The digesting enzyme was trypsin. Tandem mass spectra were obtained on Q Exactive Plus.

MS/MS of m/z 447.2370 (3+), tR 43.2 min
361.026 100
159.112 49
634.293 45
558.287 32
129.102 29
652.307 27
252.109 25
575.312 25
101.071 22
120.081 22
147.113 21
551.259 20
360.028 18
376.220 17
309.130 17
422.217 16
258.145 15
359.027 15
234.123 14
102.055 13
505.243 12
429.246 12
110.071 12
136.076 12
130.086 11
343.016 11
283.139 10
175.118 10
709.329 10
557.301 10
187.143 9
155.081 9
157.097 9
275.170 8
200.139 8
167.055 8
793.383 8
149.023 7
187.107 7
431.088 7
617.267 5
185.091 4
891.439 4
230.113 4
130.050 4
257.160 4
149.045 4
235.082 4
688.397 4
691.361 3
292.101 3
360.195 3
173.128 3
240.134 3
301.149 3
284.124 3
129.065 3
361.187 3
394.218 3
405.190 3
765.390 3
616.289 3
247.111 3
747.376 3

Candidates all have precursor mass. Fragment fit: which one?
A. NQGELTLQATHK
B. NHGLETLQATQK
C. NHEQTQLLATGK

Best fit: B
The counts of b and y ions that match are 1 for A, 11 for B and 3 for C.

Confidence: confident, 99%
Peak identities:
  147.113 y1
  275.170 y2
  376.220 y3
  575.312 y5
  688.397 y6
  252.109 b2
  309.130 b3
  422.217 b4
  551.259 b5
  652.307 b6
  765.390 b7
  129.102 y1-18
  130.086 y1-17
  257.160 y2-18
  258.145 y2-17
  429.246 y4-18
  557.301 y5-18
  558.287 y5-17
  235.082 b2-17
  292.101 b3-17
  405.190 b4-17
  634.293 b6-18
  747.376 b7-18
  394.218 a4
  230.113 int(TQ)
  283.139 int(QAT-18)
  301.149 int(QAT)
  101.071 immonium Q
  102.055 immonium E
  110.071 immonium H